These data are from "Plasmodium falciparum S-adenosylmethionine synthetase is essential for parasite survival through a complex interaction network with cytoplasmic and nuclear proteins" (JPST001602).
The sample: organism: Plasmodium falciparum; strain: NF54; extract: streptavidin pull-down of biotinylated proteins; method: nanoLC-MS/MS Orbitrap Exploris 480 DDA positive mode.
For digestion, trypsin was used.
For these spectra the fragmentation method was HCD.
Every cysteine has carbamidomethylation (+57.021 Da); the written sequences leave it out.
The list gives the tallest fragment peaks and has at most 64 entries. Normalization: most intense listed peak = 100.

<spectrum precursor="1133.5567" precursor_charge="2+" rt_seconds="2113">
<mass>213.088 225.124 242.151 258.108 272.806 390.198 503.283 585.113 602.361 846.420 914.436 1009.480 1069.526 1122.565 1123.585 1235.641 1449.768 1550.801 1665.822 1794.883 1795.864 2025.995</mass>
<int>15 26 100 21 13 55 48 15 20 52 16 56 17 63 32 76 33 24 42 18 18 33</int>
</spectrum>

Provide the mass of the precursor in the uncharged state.
Using (m/z − 1.00728) × 2, the mass is 2265.099 Da.

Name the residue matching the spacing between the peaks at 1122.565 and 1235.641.
The match is leucine or isoleucine (L/I): gap 113.076, residue mass 113.084.

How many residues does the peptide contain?
Length: 19 residues.

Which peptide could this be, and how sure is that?
1) IQETEDTDVLLYDEVINEK, secure

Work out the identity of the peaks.
390.198 (y3), 503.283 (y4), 602.361 (y5), 846.420 (y7), 1009.480 (y8), 1122.565 (y9), 1235.641 (y10), 1449.768 (y12), 1550.801 (y13), 1665.822 (y14), 1794.883 (y15), 242.151 (b2), 225.124 (b2-17), 258.108 (internal QE)